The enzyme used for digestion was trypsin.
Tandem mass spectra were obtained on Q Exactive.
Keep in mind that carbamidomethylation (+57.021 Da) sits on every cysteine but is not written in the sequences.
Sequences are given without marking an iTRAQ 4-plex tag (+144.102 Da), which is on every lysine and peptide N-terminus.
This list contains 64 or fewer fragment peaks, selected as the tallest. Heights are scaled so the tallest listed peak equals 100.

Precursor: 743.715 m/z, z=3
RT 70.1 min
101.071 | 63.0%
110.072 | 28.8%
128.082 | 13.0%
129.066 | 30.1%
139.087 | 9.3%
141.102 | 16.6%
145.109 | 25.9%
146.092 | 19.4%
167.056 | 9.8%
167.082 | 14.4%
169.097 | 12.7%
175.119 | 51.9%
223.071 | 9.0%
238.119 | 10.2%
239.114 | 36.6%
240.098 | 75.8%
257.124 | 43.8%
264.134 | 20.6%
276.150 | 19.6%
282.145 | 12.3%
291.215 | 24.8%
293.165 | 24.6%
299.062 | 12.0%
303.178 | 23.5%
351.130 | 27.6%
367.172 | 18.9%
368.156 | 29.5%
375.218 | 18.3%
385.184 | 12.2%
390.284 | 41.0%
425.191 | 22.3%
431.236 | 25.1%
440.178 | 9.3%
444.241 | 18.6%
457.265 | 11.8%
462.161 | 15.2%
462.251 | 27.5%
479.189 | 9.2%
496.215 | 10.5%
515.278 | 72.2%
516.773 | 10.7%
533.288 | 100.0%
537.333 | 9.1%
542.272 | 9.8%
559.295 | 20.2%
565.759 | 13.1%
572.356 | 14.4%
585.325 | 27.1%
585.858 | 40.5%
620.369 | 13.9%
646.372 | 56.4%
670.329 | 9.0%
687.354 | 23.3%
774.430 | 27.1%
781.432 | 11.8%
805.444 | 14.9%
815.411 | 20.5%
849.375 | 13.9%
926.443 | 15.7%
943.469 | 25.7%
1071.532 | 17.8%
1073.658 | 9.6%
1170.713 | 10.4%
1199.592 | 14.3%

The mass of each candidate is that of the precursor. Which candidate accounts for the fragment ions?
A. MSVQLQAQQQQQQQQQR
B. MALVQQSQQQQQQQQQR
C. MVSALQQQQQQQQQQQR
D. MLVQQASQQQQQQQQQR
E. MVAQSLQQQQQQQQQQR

It is C, MVSALQQQQQQQQQQQR. Matched ions (b and y): 11 for A, 10 for B, 15 for C, 10 for D and 12 for E.

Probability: 99%
Labelled peaks:
101.071	immonium Q
145.109	cleaved tag
175.119	y1
276.150	b1
303.178	y2
375.218	b2
385.184	int. QQQ
431.236	y3
444.241	b3-H2O
462.251	b3
515.278	b4-H2O
533.288	b4
542.272	y4-NH3
559.295	y4
646.372	b5
670.329	y5-NH3
687.354	y5
774.430	b6
815.411	y6
926.443	y7-NH3
943.469	y7
1071.532	y8
1199.592	y9